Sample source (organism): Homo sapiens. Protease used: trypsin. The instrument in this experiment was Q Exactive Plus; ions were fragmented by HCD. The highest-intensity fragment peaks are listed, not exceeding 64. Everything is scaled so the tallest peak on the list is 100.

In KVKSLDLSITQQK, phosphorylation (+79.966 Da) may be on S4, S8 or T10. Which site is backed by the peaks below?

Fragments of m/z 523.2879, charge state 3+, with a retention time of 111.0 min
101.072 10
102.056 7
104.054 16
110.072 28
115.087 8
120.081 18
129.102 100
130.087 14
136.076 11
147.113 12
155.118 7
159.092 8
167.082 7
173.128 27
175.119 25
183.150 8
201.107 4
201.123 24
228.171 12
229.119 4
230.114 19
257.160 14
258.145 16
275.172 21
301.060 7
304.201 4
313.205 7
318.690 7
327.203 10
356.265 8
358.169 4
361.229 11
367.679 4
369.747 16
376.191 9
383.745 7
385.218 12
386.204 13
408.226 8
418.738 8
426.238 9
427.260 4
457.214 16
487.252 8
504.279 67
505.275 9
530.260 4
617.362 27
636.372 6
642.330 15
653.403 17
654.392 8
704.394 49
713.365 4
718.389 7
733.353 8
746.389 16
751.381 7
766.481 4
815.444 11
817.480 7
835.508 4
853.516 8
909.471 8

The site is S4, that is, KVKS[Phospho]LDLSITQQK. Checked against b6 2+ at 376.191, y6 at 704.394 and y7 at 817.480: S4 fits, no fit for S8. Putting the modification on S4 matches y4 at 504.279, y5 at 617.362 and y6 at 704.394; putting it on T10 does not.

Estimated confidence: 99%
Fragment annotation:
- 101.072: Imm-Q
- 129.102: y1-H2O
- 130.087: y1-NH3
- 147.113: y1
- 228.171: b2
- 257.160: y2-H2O
- 258.145: y2-NH3
- 275.172: y2
- 327.203: b6-H3PO4 2+
- 356.265: b3
- 358.169: int(TQQ)
- 367.679: b6-NH3 2+
- 376.191: b6 2+
- 383.745: b7-H3PO4 2+
- 385.218: y3-H2O
- 386.204: y3-NH3
- 427.260: b8-H3PO4 2+
- 487.252: y4-NH3
- 504.279: y4
- 617.362: y5
- 653.403: b6-H3PO4
- 704.394: y6
- 751.381: b6
- 766.481: b7-H3PO4
- 817.480: y7
- 853.516: b8-H3PO4